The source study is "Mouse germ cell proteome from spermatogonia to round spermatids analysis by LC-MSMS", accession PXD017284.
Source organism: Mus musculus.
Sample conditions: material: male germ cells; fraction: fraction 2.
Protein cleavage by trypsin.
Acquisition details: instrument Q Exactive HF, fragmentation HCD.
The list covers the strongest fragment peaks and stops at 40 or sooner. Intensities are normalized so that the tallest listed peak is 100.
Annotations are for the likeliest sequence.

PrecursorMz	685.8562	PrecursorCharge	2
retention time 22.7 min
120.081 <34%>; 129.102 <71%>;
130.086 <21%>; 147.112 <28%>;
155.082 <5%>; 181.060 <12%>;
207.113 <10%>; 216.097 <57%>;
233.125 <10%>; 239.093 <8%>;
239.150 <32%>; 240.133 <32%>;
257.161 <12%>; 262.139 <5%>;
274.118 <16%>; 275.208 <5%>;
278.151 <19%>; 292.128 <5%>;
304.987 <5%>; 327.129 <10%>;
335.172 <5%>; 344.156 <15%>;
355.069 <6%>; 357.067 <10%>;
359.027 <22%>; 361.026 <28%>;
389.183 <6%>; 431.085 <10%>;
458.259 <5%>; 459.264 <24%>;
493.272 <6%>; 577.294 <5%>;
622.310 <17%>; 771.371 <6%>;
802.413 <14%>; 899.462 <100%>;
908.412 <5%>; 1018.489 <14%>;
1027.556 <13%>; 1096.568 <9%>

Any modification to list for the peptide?
Modifications to report: none.

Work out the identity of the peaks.
m/z 147.112: y1 +K
m/z 278.151: y2 +M
m/z 577.294: y5 +GIE
m/z 802.413: y7 +PQ
m/z 899.462: y8 +P
m/z 1027.556: y9 +K
m/z 216.097: b2 +SQ
m/z 344.156: b3 +Q
m/z 129.102: y1-H2O
m/z 130.086: y1-NH3
m/z 389.183: y3-H2O
m/z 327.129: b3-NH3
m/z 257.161: int QK
m/z 493.272: int PPQGI

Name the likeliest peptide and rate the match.
SQQKPPQGIEMK
ID confidence: firm, 99%
Runners-up: none

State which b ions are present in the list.
b2 and b3.